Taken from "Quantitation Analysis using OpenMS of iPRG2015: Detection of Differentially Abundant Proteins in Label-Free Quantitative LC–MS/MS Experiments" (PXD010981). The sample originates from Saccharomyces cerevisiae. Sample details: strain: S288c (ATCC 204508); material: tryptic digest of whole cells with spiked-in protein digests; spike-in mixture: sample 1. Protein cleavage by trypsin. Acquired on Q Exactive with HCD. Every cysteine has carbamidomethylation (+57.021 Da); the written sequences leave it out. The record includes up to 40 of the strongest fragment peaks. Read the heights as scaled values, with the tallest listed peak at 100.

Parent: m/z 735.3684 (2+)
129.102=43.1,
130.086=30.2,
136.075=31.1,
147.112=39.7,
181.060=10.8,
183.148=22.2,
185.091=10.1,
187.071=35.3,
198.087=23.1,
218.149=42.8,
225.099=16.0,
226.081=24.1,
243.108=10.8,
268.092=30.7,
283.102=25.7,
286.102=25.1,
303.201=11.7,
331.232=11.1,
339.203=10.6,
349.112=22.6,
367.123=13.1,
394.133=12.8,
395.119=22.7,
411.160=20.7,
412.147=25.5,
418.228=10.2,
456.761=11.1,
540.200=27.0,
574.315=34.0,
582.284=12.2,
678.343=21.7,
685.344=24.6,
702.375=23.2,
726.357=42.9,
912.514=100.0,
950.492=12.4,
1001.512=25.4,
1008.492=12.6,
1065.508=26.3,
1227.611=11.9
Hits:
1) QNGEEPIQNEIAK - 90%
Intensity explained: 64%
Backbone bonds with an ion: 7 of 12
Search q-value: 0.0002
Source protein: Transcriptional modulator WTM2 (WTM2, Q12206)
Measured neutral mass: 1468.722 Da
Fragment annotation:
129.102=43.1 "y_1-H2O",
130.086=30.2 "y_1-NH3",
136.075=31.1 "n/a",
147.112=39.7 "y_1",
181.060=10.8 "n/a",
183.148=22.2 "n/a",
185.091=10.1 "n/a",
187.071=35.3 "int GE",
198.087=23.1 "n/a",
218.149=42.8 "y_2",
225.099=16.0 "b_2-H2O",
226.081=24.1 "b_2-NH3",
243.108=10.8 "b_2",
268.092=30.7 "n/a",
283.102=25.7 "b_3-NH3",
286.102=25.1 "n/a",
303.201=11.7 "n/a",
331.232=11.1 "y_3",
339.203=10.6 "int PIQ",
349.112=22.6 "n/a",
367.123=13.1 "n/a",
394.133=12.8 "n/a",
395.119=22.7 "n/a",
411.160=20.7 "b_4-H2O",
412.147=25.5 "b_4-NH3",
418.228=10.2 "n/a",
456.761=11.1 "y_8²⁺",
540.200=27.0 "b_5-H2O",
574.315=34.0 "y_5",
582.284=12.2 "int PIQNE",
678.343=21.7 "n/a",
685.344=24.6 "y_6-NH3",
702.375=23.2 "y_6",
726.357=42.9 "precursor-H2O²⁺",
912.514=100.0 "y_8",
950.492=12.4 "n/a",
1001.512=25.4 "n/a",
1008.492=12.6 "n/a",
1065.508=26.3 "n/a",
1227.611=11.9 "y_11"